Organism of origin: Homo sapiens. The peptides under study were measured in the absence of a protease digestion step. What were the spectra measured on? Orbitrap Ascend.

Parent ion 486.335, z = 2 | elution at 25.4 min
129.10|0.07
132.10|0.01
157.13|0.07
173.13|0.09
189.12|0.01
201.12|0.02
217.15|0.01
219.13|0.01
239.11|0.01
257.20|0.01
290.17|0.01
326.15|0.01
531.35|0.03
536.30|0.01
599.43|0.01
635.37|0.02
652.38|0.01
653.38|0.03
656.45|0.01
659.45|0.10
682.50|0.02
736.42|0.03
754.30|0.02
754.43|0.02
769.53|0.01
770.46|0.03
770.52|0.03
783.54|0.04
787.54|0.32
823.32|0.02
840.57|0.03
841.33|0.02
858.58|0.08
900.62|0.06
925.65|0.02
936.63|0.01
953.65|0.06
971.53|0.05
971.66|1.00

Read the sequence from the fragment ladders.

The precursor at m/z 486.335 with charge 2+ has a neutral mass of 970.655 Da.

y series read C-terminus first; origin at water plus a proton (19.018):
y1 132.10: +113.08 = L/I
y2 189.12: +57.02 = G
y3 290.17: +101.05 = T
y5 531.35: +241.18 = a gap that may be K + L/I (this step gives no order)
y6 659.45: +128.10 = K
y7 787.54: +128.09 = K
y8 900.62: +113.08 = L/I
Last y ion to whole peptide (MH+): 71.04 = A

With a proton (1.007) as the starting point, the b ladder from the N-terminus reads:
b? 682.50: +681.49 = unidentified residues
b? 783.54: +101.04 = T
b? 840.57: +57.03 = G
Beyond the last b ion, up to the whole peptide (MH+, less water): 113.08 = L/I

Result: ALKK[gap 241.18]TGL, incomplete where a mass is shown. I and L are not distinguished.

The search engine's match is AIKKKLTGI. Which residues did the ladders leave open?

241.18: KL, 241.179 by calculation
Total: 970.654 Da calculated, 970.655 Da from the precursor.

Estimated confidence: confident
Fragment assignments: {"y1": 132.10, "a2": 157.13, "y2": 189.12, "y3": 290.17, "y5": 531.35, "y6": 659.45, "b6": 682.50, "y7-H2O": 769.53, "y7-NH3": 770.52, "b7": 783.54, "y7": 787.54, "b8": 840.57, "y8": 900.62, "precursor": 971.66}